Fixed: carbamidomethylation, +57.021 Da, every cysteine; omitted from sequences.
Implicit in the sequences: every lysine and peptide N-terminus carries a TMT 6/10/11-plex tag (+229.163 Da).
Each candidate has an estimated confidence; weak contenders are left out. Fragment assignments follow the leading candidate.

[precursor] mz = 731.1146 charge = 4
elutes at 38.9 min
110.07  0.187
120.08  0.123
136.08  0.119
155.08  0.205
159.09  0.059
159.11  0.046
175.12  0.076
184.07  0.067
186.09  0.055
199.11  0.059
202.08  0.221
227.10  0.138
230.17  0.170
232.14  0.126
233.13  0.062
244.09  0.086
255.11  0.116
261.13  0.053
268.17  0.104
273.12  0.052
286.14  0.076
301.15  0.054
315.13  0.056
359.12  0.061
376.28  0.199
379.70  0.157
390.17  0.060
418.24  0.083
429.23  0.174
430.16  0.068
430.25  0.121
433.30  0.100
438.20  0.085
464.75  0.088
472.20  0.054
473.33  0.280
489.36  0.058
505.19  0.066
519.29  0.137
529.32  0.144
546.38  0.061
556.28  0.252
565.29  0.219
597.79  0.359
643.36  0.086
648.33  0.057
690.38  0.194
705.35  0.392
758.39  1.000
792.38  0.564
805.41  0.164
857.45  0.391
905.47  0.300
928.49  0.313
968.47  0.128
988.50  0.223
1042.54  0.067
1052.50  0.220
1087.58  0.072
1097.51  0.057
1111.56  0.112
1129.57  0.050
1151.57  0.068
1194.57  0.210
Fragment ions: y1 +R = 175.12, y2 +G = 232.14, y4 +SV = 418.24, y5 +T = 519.29, y6 +E = 648.33, y7 +G = 705.35, y8 +S = 792.38, y9 +L = 905.47, y10 +M(ox) = 1052.50, y11 +V = 1151.57, b2 +AE = 430.25, b3 +V = 529.32, b4 +N = 643.36, b5 +D = 758.39, b6 +V = 857.45, b7 +A = 928.49, b8 +N = 1042.54, b9 +S = 1129.57, y10-64 = 988.50, y11-64 = 1087.58, b9-18 = 1111.56, int(AN) = 186.09, int(M(ox)L-28) = 233.13, int(DGA) = 244.09, int(ANS-18) = 255.11, int(M(ox)L) = 261.13, int(ANS) = 273.12, int(DVA) = 286.14, int(NSV) = 301.15, int(GADA) = 315.13, int(DGAD) = 359.12, intact tag = 230.17
Sequence: AEVNDVANSVLDGADAVM(ox)LSGETSVGR (99%)
Calculated monoisotopic mass: 2920.4287 Da
Neutral mass: 2920.429 Da

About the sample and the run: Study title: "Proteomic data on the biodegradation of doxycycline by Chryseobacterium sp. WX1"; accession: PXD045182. Biological source: Chryseobacterium sp. P567. Conditions of this sample: strain: WX1; material: cells; time: 24 h; medium: doxycycline degradation medium. enzyme=trypsin. For these measurements the instrument was Orbitrap Exploris 480 and fragmentation was done by HCD.